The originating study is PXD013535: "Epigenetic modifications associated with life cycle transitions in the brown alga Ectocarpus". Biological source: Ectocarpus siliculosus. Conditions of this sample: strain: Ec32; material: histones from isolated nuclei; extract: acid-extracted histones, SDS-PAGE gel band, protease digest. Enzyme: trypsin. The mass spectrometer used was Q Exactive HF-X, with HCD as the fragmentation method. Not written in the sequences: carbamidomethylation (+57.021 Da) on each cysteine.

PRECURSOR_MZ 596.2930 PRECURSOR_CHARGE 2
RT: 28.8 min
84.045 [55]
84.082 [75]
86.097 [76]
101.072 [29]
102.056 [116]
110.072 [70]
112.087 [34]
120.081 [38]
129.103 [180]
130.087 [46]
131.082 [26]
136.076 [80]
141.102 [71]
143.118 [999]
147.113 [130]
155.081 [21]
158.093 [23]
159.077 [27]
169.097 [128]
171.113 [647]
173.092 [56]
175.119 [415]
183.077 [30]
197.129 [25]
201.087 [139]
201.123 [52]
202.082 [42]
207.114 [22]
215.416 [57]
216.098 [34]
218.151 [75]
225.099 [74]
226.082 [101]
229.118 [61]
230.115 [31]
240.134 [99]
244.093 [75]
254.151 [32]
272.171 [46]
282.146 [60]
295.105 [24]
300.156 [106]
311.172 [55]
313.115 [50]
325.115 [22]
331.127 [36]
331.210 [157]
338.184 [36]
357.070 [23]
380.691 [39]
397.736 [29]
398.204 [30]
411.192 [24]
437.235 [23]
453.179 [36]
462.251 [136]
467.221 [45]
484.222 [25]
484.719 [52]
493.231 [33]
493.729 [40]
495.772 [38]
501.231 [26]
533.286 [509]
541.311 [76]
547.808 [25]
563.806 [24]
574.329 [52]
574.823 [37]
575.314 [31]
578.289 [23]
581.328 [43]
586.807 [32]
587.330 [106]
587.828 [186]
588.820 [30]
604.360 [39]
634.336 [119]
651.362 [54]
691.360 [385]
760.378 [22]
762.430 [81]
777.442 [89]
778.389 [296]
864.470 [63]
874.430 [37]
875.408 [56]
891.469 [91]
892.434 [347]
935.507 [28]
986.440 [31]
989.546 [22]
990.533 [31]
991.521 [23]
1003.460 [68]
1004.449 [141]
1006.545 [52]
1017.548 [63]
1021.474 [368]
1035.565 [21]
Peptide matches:
- AVENSGTAMGVR (0.99)
Modifications: none
Molecular formula: C47H82N16O18S
Monoisotopic mass: 1190.5714 Da
Mass error: +0.1 ppm
From protein: Proteasome subunit alpha type (Esi_0078_0077, D8LT05)
Protein's organism: Ectocarpus siliculosus
Precursor neutral mass: 1190.571 Da
Stretches of unproven order: A1-V2, G10-V11
Peak assignments:
ion	m/z
imm. E-H2O	84.05
imm. E	102.06
imm. R-NH3	112.09
int. GT-CO	131.08
a2	143.12
int. TA-H2O	155.08
y1-NH3	158.09
int. GT	159.08
b2	171.11
int. TA	173.09
y1	175.12
int. VE-CO	201.12
int. NS	202.08
int. EN-CO	216.10
int. EN-H2O	226.08
int. VE	229.12
int. GTA	230.12
int. EN	244.09
b3-H2O	282.15
b3	300.16
int. ENS-H2O	313.12
int. ENS	331.13
y3	331.21
y8-H2O++	380.69
y4	462.25
b5	501.23
y5	533.29
y6	634.34
y7	691.36
y8-H2O	760.38
y8	778.39
y9-H2O	874.43
y9-NH3	875.41
y9	892.43
y10-H2O	1003.46
y10-NH3	1004.45
y10	1021.47